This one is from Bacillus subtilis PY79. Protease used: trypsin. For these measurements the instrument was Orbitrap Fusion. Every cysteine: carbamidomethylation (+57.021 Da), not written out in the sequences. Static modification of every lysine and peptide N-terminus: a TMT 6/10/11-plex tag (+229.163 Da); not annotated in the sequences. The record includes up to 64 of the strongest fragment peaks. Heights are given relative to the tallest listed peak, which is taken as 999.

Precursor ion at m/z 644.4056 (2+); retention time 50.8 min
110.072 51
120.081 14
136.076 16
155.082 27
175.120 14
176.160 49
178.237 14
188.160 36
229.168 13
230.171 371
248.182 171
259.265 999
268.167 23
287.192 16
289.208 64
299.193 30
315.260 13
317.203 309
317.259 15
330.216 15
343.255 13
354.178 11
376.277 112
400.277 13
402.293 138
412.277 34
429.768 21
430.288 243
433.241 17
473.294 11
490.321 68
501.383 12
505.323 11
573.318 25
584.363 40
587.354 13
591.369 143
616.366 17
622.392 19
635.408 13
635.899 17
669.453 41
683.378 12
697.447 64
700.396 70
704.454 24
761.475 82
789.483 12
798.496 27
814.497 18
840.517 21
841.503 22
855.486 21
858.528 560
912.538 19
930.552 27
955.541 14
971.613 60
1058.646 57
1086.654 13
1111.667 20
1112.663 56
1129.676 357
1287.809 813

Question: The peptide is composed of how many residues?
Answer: Length: 8 residues.

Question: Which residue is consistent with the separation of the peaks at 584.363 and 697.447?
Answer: The observed gap, 113.084, agrees with the residue mass of leucine or isoleucine (L/I), 113.084.

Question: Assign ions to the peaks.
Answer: 376.277 = y1 +K; 490.321 = y2 +N; 591.369 = y3 +T; 704.454 = y4 +I; 761.475 = y5 +G; 858.528 = y6 +P; 429.768 = y6^2+; 971.613 = y7 +L; 317.203 = b1 +S; 430.288 = b2 +L; 584.363 = b4 +PG; 697.447 = b5 +I; 798.496 = b6 +T; 912.538 = b7 +N; 473.294 = y2-17; 840.517 = y6-18; 841.503 = y6-17; 412.277 = b2-18; 289.208 = a1; 402.293 = a2; 669.453 = a5; 635.408 = precursor-18^2+; 635.899 = precursor-17^2+; 1287.809 = precursor; 268.167 = internal LPG; 230.171 = cleaved tag

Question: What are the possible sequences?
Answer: SLPGITNK (confident, 99%)

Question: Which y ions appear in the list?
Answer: y1, y2, y3, y4, y5, y6 and y7.

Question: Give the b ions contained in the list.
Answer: b1, b2, b4, b5, b6 and b7.

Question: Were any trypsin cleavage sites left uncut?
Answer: No missed sites.

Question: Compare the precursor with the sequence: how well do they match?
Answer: That is an error of +0.2 ppm, since the calculated m/z is 644.4055.